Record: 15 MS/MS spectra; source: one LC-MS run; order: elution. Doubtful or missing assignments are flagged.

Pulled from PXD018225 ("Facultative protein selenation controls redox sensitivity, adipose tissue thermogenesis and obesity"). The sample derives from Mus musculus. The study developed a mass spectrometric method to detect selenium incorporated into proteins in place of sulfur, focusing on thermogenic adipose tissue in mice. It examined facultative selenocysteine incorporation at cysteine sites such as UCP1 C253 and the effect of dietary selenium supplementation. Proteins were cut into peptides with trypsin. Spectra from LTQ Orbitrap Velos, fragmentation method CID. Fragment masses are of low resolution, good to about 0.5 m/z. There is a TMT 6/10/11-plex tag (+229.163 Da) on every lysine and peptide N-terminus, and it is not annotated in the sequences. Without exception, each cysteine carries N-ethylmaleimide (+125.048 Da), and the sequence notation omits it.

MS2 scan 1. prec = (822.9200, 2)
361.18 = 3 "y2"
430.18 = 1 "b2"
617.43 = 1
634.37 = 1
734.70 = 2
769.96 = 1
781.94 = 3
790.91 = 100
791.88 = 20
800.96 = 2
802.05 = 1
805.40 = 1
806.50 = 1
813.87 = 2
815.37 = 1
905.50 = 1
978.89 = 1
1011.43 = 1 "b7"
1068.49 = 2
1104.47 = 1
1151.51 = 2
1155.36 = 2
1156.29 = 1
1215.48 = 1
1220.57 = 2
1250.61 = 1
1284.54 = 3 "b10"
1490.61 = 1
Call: TVM(ox)YTAVGSEWR
ID confidence: highly likely
Other candidates: nothing close
Mods: oxidation on M3; Mass error: +4.5 ppm; Backbone bonds with an ion: 3 of 11; Protein: Mitochondrial chaperone BCS1 (Bcs1l, Q9CZP5); Taxon: Mus musculus; Order taken from the database: T1-V2, M3-V7, G8-E10, W11-R12

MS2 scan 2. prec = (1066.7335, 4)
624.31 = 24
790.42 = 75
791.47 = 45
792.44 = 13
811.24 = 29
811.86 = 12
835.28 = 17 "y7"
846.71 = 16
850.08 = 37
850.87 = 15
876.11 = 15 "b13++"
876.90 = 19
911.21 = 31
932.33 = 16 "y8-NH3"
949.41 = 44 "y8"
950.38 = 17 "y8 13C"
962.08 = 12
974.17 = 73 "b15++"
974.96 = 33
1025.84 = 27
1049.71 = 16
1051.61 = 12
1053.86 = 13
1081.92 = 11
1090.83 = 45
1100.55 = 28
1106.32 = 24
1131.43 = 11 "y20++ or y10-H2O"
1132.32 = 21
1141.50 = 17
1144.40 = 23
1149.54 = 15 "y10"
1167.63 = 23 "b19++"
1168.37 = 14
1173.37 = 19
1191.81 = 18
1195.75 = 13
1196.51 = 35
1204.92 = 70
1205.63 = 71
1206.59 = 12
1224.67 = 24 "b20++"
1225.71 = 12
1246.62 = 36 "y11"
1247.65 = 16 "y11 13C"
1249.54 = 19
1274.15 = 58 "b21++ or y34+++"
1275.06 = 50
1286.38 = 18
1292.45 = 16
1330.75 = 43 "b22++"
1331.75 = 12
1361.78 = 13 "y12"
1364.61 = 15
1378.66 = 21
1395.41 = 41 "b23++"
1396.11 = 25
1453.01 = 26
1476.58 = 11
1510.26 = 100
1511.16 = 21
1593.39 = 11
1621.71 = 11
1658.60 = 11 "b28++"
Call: SQNTNMSDSGCRDPVGDSQNVLENDPSINSQTQDTR
ID confidence: highly likely
Other candidates: nothing close
Mods: only the fixed ones; Mass error: +4.0 ppm; Backbone bonds with an ion: 11 of 35; Protein: Torsin-1A-interacting protein 2 (Tor1aip2, Q8BYU6); Taxon: Mus musculus; Order taken from the database: S1-D13, P14-V15, G16-Q19, V21-L22, S27-I28, S30-R36

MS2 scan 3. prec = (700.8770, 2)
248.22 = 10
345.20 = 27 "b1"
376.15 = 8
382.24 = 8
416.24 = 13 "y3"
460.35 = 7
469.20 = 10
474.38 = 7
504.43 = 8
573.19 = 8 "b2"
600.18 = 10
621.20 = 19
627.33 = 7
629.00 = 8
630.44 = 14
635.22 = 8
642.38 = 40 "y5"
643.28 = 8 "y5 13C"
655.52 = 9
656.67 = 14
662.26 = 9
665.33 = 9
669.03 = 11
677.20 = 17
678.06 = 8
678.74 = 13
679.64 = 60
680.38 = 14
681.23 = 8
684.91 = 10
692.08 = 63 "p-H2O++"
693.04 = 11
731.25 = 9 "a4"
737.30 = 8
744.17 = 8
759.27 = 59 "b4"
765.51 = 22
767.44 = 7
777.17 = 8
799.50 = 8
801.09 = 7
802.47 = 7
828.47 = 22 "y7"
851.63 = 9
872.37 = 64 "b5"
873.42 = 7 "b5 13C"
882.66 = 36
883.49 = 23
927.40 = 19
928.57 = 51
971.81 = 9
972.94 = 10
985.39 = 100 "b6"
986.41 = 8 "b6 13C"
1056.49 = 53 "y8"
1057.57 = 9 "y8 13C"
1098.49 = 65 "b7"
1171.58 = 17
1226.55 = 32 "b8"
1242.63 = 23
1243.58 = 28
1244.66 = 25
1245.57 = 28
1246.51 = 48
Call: DCGELILQR
ID confidence: almost certain
Other candidates: nothing close
Mods: only the fixed ones; Mass error: +4.4 ppm; Backbone bonds with an ion: 7 of 8; Protein: Serine hydrolase-like protein (Serhl, Q9EPB5); Taxon: Mus musculus; Order taken from the database: G3-E4

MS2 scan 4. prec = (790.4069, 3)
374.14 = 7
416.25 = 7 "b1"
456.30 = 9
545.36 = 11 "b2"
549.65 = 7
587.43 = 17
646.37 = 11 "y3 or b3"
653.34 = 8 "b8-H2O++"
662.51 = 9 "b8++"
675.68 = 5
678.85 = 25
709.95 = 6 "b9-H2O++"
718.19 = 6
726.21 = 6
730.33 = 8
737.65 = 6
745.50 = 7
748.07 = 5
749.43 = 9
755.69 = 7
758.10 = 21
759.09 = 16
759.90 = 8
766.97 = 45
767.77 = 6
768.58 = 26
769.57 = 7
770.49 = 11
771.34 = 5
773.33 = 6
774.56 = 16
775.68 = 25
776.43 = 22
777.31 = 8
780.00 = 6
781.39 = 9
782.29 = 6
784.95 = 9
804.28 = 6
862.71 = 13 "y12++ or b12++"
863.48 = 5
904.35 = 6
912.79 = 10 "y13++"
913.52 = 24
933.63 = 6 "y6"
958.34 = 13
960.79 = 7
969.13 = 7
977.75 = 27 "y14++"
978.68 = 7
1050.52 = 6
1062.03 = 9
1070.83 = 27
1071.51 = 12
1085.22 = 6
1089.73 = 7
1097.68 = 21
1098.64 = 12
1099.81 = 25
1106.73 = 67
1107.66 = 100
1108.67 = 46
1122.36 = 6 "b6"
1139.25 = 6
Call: WETFCTNSLGETNKR
ID confidence: almost certain
Other candidates: nothing close
Mods: only the fixed ones; Mass error: +4.3 ppm; Backbone bonds with an ion: 5 of 14; Protein: Serine/threonine-protein phosphatase 6 regulatory subunit 3 (Ppp6r3, Q922D4); Taxon: Mus musculus; Order taken from the database: T3-T6, N7-S8, G10-R15

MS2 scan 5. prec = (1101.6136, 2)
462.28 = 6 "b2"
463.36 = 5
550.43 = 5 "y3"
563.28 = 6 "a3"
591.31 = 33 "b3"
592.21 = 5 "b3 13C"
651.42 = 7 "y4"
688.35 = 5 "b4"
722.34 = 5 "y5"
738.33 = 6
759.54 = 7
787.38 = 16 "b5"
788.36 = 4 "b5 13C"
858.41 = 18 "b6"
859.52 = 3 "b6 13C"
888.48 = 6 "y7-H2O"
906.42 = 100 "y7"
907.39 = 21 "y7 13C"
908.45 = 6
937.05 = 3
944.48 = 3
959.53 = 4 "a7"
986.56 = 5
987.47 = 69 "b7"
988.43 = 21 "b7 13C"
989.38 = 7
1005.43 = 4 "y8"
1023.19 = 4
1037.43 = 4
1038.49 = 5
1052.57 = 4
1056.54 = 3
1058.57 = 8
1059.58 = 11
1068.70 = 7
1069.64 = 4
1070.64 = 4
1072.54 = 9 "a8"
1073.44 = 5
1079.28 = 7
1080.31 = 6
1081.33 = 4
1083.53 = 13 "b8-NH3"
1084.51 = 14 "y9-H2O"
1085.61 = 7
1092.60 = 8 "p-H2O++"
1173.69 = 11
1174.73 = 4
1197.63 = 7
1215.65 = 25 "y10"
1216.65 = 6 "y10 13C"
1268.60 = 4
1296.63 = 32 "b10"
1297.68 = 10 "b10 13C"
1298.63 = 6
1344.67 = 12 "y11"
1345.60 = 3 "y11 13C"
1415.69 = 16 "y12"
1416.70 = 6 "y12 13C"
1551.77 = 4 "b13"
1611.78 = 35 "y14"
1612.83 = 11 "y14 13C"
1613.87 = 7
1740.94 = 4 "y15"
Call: TMEPVAELPVPSATSSK
ID confidence: almost certain
Other candidates: nothing close
Mods: only the fixed ones; Mass error: +4.9 ppm; Backbone bonds with an ion: 11 of 16; Protein: DNA-directed RNA polymerase I subunit RPA34 (Polr1g, Q76KJ5); Taxon: Mus musculus; Order taken from the database: T1-M2, L8-P9, P11-S12, S15-K17

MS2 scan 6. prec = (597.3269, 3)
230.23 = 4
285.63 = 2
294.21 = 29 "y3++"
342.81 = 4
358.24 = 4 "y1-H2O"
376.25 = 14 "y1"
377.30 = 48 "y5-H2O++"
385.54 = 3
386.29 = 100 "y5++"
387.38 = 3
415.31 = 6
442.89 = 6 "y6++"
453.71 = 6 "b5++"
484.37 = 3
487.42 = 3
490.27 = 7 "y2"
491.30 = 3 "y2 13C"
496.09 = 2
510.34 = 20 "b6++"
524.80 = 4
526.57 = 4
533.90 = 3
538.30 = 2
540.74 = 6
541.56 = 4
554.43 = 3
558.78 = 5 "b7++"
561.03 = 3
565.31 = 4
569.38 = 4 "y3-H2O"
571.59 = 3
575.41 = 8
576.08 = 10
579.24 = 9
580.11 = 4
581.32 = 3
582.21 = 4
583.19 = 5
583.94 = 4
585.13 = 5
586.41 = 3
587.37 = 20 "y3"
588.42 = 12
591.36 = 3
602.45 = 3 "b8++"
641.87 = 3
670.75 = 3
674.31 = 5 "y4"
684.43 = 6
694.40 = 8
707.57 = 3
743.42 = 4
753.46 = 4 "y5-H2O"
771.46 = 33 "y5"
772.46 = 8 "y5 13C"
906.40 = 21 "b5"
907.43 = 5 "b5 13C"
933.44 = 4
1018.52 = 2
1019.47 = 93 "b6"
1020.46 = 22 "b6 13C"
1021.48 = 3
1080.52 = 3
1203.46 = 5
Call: GICDYLPSPNK
ID confidence: almost certain
Other candidates: nothing close
Mods: only the fixed ones; Mass error: +5.7 ppm; Backbone bonds with an ion: 6 of 10; Protein: Ankyrin repeat and LEM domain-containing protein 2 (Ankle2, Q6P1H6); Taxon: Mus musculus; Order taken from the database: G1-Y5

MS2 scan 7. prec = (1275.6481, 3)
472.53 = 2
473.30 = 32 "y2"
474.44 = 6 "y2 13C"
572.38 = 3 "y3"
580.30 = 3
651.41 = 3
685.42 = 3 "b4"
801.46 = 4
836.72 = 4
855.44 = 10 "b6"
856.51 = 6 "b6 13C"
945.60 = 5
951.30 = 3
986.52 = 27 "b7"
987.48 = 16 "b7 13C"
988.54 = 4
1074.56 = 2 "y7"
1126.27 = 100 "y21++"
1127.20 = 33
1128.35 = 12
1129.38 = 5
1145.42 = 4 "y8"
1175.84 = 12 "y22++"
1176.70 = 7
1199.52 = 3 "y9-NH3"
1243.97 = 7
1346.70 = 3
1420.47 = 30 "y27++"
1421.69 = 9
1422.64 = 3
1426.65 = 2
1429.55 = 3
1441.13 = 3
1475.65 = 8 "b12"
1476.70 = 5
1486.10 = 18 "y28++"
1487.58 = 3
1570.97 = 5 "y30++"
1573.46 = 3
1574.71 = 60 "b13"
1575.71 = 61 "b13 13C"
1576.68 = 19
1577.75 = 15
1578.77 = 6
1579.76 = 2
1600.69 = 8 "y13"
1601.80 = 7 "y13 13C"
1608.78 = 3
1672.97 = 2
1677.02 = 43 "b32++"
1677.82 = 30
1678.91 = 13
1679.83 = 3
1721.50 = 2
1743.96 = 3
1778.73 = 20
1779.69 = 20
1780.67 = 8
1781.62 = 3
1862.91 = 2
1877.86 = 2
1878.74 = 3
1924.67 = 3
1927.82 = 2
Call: IQDVGLMPM(ox)GGMVPGPVSAAAPASEAAEEEDVPK
ID confidence: more likely than not
Other candidates: IQDVGLMPMGGM(ox)VPGPVSAAAPASEAAEEEDVPK (less likely)
Protein: Large ribosomal subunit protein bL12m (Mrpl12, Q9DB15); Taxon: Mus musculus

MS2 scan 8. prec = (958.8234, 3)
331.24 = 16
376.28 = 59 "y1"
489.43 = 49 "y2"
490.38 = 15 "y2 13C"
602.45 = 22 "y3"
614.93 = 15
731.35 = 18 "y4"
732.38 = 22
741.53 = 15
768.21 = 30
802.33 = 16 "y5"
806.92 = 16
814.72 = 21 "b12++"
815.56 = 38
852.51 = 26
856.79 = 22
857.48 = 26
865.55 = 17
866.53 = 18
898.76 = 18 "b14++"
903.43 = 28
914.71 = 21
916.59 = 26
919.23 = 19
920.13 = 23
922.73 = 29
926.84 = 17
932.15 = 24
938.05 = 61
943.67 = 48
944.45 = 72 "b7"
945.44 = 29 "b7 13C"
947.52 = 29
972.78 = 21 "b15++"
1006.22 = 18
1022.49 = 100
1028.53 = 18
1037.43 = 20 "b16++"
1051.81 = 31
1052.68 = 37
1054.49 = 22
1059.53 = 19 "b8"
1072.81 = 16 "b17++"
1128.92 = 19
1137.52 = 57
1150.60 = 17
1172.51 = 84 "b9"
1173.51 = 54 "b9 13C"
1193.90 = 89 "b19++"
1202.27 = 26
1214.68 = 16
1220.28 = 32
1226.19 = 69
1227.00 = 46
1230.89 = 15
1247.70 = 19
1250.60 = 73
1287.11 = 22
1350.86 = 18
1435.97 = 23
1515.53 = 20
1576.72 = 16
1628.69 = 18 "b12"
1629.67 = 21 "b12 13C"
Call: GVEGSWVDICNNPAM(ox)EAEILK
ID confidence: highly likely
Other candidates: nothing close
Mods: oxidation on M15; Mass error: +4.8 ppm; Backbone bonds with an ion: 11 of 20; Protein: Long-chain-fatty-acid--CoA ligase 4 (Acsl4, Q9QUJ7); Taxon: Mus musculus; Order taken from the database: G1-V7, C10-N12, P13-A14

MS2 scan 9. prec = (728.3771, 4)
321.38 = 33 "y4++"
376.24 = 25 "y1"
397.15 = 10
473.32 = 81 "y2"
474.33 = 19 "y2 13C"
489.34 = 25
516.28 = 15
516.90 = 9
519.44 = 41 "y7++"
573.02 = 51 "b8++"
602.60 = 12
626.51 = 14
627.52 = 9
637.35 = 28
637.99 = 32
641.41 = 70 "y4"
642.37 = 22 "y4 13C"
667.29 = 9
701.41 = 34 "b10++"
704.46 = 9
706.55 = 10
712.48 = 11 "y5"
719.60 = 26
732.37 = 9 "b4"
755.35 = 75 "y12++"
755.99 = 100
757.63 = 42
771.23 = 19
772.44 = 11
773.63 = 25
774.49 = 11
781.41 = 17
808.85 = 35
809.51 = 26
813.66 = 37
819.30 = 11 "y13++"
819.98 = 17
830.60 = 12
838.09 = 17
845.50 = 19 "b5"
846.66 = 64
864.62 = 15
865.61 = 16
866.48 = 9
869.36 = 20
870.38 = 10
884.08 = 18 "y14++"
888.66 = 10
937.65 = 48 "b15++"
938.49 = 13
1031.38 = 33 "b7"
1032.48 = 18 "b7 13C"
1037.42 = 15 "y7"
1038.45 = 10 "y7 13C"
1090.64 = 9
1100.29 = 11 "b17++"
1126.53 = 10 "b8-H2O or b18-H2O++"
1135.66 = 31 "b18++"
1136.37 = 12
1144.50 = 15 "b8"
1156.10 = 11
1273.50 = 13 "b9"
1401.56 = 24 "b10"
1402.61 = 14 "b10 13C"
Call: EPFELGELEQPNGGFPCAPAPK
ID confidence: almost certain
Other candidates: nothing close
Mods: only the fixed ones; Mass error: +4.0 ppm; Backbone bonds with an ion: 11 of 21; Protein: Endophilin-A2 (Sh3gl1, Q62419); Taxon: Mus musculus; Order taken from the database: E1-E4, G6-E7, P11-F15, P16-C17, P19-A20

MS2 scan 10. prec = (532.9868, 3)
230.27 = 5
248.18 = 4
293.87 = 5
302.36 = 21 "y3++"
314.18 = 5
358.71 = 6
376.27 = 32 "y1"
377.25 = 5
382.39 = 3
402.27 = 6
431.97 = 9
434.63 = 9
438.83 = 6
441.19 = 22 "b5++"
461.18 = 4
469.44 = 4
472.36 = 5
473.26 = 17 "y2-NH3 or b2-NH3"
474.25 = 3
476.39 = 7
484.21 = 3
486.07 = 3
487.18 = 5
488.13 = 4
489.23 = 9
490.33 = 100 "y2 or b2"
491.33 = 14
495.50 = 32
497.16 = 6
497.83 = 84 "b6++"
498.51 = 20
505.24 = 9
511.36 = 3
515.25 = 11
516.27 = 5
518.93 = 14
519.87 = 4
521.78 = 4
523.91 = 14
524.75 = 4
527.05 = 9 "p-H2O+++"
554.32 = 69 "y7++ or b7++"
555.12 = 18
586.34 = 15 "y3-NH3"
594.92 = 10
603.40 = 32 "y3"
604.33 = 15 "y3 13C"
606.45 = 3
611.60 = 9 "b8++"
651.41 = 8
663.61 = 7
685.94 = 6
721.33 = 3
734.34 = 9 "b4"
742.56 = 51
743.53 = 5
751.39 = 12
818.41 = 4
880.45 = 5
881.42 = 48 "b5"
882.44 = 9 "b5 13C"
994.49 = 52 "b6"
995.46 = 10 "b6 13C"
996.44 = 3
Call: FLDEFLLNK
ID confidence: almost certain
Other candidates: nothing close
Mods: only the fixed ones; Mass error: +3.6 ppm; Backbone bonds with an ion: 4 of 8; Protein: Unconventional myosin-IXb (Myo9b, Q9QY06); Taxon: Mus musculus; Order taken from the database: F1-E4, L7-N8

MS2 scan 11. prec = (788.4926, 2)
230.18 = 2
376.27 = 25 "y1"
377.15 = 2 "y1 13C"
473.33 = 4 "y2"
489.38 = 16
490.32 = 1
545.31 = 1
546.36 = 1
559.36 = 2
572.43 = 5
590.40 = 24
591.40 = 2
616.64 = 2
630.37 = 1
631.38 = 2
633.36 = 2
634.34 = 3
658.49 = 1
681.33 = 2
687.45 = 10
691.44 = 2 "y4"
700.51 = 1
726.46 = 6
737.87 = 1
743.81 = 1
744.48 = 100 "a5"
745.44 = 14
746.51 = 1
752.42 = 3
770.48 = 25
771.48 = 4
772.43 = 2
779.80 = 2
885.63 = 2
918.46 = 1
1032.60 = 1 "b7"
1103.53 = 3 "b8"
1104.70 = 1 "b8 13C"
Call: MALLNIFAPK
ID confidence: highly likely
Other candidates: nothing close
Mods: only the fixed ones; Mass error: +5.2 ppm; Backbone bonds with an ion: 4 of 9; Protein: HECT domain E3 ubiquitin protein ligase 4 (Hectd4, E9Q2E4); Taxon: Mus musculus; Order taken from the database: M1-I6

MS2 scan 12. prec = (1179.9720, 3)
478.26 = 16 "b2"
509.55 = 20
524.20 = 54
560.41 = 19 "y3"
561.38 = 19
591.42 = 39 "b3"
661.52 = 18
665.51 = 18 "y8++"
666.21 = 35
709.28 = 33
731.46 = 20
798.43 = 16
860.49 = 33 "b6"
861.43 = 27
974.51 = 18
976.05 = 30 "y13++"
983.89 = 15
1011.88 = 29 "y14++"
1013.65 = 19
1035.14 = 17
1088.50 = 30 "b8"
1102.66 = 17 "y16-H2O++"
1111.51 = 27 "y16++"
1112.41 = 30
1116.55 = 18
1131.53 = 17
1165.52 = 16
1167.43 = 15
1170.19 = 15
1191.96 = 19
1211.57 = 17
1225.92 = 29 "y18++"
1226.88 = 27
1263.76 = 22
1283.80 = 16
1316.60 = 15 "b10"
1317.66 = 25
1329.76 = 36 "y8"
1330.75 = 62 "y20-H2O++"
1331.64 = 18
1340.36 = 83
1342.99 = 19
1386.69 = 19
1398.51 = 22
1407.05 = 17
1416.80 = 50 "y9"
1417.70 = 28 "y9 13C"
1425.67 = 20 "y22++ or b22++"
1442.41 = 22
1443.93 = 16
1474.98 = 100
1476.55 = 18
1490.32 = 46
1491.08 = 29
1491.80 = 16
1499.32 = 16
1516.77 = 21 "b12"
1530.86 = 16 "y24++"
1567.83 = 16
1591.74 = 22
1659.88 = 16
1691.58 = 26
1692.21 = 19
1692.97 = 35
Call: FTLPGDIDIDSIAYEELSPADKEPSK
ID confidence: highly likely
Other candidates: nothing close
Mods: only the fixed ones; Mass error: +5.5 ppm; Backbone bonds with an ion: 10 of 25; Protein: Neuroblastoma amplified sequence (Nbas, E9Q411); Taxon: Mus musculus; Order taken from the database: F1-T2, P4-D6, I7-D8, I9-D10, S11-I12, Y14-L17, P19-E23, P24-K26

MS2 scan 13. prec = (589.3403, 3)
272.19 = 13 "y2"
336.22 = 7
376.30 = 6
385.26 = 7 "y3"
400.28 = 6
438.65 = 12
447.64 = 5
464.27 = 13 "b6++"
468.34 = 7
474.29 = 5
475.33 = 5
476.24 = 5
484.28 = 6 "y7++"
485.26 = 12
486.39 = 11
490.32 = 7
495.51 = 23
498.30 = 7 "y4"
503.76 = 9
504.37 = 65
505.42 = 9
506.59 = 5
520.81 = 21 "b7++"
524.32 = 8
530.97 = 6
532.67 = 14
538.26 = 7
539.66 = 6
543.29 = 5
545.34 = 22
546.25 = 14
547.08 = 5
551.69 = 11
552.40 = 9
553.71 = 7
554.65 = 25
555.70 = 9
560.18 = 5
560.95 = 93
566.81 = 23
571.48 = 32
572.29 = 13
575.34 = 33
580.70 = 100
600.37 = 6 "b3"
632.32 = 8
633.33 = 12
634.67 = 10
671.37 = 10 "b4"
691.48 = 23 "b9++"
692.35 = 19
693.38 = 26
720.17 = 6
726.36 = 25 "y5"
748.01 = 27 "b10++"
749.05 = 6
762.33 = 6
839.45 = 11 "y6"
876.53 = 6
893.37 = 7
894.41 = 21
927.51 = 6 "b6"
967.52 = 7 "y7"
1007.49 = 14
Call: LAWAQQLCLLPR
ID confidence: highly likely
Other candidates: nothing close
Mods: only the fixed ones; Mass error: +4.5 ppm; Backbone bonds with an ion: 8 of 11; Protein: Ral GTPase-activating protein subunit beta (Ralgapb, Q8BQZ4); Taxon: Mus musculus; Order taken from the database: L1-W3, P11-R12

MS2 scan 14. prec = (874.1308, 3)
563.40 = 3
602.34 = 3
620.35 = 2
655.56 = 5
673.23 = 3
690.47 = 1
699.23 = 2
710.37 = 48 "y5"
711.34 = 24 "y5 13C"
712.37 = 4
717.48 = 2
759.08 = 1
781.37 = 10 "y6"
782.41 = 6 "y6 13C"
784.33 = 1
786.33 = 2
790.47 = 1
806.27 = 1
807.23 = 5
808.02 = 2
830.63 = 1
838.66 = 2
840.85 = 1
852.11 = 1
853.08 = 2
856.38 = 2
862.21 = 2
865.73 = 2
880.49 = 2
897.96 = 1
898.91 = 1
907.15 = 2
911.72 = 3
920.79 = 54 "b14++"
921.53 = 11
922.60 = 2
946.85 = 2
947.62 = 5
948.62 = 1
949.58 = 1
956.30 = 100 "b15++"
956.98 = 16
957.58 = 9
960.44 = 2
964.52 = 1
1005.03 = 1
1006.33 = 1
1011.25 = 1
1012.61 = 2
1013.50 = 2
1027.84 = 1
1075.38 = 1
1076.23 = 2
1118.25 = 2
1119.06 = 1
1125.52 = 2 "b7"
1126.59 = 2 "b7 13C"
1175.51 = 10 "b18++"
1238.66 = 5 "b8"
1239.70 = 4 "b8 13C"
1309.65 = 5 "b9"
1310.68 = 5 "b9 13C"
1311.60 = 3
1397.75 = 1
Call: YSQYLQLLASDTQVAPCLPR
ID confidence: highly likely
Other candidates: nothing close
Mods: only the fixed ones; Mass error: +5.2 ppm; Backbone bonds with an ion: 6 of 19; Protein: DNA-directed RNA polymerase, mitochondrial (Polrmt, Q8BKF1); Taxon: Mus musculus; Order taken from the database: Y1-L7, S10-V14, P16-L18, P19-R20

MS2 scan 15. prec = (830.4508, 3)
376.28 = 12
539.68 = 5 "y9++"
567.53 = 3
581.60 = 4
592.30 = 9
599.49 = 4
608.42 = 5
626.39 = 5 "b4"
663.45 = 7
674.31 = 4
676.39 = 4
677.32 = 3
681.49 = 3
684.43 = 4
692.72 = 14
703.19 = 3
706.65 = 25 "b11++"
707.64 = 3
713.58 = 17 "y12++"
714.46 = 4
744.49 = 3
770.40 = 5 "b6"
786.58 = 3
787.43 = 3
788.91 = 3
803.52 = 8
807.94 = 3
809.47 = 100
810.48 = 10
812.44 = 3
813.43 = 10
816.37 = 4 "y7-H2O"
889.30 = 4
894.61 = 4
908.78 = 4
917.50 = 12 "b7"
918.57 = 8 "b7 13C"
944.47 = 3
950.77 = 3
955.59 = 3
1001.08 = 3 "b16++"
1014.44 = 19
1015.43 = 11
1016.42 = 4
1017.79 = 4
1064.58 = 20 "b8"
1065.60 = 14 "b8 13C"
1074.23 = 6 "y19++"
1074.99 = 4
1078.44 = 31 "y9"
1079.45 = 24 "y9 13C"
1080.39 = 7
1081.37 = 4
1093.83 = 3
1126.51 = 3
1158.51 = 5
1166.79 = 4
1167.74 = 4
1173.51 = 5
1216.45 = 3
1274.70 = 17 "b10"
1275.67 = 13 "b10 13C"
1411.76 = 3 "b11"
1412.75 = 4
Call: LLGLSGFFPLHPM(ox)MITNAER
ID confidence: about even
Other candidates: LLGLSGFFPLHPMM(ox)ITNAER (about even)
Protein: Small ribosomal subunit protein bS16m (Mrps16, Q9CPX7); Taxon: Mus musculus